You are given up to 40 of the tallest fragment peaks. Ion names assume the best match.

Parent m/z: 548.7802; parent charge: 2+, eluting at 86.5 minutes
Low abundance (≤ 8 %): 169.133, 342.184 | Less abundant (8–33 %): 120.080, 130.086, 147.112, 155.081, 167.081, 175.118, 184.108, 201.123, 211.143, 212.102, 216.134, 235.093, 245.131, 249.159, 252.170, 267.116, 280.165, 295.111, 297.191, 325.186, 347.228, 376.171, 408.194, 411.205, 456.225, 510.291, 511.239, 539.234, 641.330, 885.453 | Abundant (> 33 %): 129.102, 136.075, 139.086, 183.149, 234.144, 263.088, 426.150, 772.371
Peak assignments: y1 +K 147.11; y2 +S 234.14; y3 +I 347.23; y4 +Y 510.29; y5 +M 641.33; y6 +M 772.37; y7 +L 885.45; b2 +(+57.02)-GP 212.10; b3 +L 325.19; b4 +M 456.23; y1-H2O 129.10; y1-NH3 130.09; y2-H2O 216.13; a2 184.11; a3 297.19; internal-PL-CO 183.15; internal-IS 201.12; internal-PL 211.14; internal-MM-CO 235.09; internal-LM 245.13; internal-MM 263.09; internal-MY-CO 267.12; internal-MY 295.11; internal-PLM 342.18; internal-LMM 376.17; internal-MYI 408.19; internal-MMY 426.15; internal-LMMY 539.23; imm(Y) 136.08
Proposed peptides:
1. (+57.02)-GPLMMYISK - 75%

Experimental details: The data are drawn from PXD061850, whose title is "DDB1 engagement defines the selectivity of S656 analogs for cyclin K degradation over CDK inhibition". The sample under study is from Homo sapiens. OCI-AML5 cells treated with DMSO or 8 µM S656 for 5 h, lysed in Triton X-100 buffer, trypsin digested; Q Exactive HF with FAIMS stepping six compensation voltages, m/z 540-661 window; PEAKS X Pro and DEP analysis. The sample: strain: OCI-AML5; material: cells. The sample was digested using trypsin. Setup: Q Exactive HF, HCD.